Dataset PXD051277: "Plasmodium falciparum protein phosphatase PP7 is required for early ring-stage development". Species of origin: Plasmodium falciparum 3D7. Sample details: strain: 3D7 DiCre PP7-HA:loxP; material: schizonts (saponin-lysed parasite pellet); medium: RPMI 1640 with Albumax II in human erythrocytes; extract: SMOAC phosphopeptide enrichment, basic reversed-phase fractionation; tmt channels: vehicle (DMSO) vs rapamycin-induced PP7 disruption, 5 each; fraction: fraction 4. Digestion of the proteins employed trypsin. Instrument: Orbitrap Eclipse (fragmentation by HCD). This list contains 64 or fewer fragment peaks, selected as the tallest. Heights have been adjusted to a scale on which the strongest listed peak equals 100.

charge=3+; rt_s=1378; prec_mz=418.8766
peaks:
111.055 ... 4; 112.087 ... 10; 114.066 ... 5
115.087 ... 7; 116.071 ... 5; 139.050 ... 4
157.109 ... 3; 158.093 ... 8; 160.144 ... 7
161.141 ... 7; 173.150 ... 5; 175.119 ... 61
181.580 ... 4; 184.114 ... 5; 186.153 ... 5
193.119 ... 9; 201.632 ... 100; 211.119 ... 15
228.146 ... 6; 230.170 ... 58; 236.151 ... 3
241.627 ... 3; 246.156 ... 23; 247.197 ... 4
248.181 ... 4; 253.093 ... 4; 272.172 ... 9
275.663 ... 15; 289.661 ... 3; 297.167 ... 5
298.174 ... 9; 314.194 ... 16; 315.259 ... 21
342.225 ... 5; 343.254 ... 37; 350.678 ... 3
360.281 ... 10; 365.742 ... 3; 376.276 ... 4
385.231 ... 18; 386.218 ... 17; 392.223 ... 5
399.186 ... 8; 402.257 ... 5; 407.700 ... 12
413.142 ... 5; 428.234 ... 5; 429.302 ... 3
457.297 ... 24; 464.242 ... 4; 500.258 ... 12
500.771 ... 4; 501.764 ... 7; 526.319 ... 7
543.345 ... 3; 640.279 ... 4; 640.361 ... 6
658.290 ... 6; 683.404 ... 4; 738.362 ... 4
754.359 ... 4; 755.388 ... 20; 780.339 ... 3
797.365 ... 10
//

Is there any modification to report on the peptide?
Yes. To be listed: a TMT 6/10/11-plex tag on the N-terminus and phosphorylation on S3.

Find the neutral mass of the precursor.
1253.608 Da; that is (m/z − 1.00728) times 3.

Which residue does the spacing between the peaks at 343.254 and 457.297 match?
Spacing 114.043 -> asparagine (N), residue mass 114.043.

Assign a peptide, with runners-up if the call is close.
{"(+229.16)-LNS(+79.97)NDARR": "99%"}

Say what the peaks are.
| m/z | ion |
|---|---|
| 112.087 | immonium R-17 |
| 157.109 | y1-18 |
| 158.093 | y1-17 |
| 175.119 | y1 |
| 193.119 | y3-17(2+) |
| 201.632 | y3(2+) |
| 228.146 | int. AR |
| 230.170 | whole tag |
| 314.194 | y2-17 |
| 315.259 | a1 |
| 343.254 | b1 |
| 350.678 | y6-98(2+) |
| 385.231 | y3-17 |
| 386.218 | precursor-98(3+) |
| 402.257 | y3 |
| 407.700 | y7-98(2+) |
| 429.302 | a2 |
| 457.297 | b2 |
| 500.258 | y4-17 |
| 526.319 | b3-98 |
| 640.361 | b4-98 |
| 755.388 | b5-98 |

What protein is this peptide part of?
CUGBP Elav-like family member 2, putative (PF3D7_1409800, Q8ILZ7), residues 498 to 505.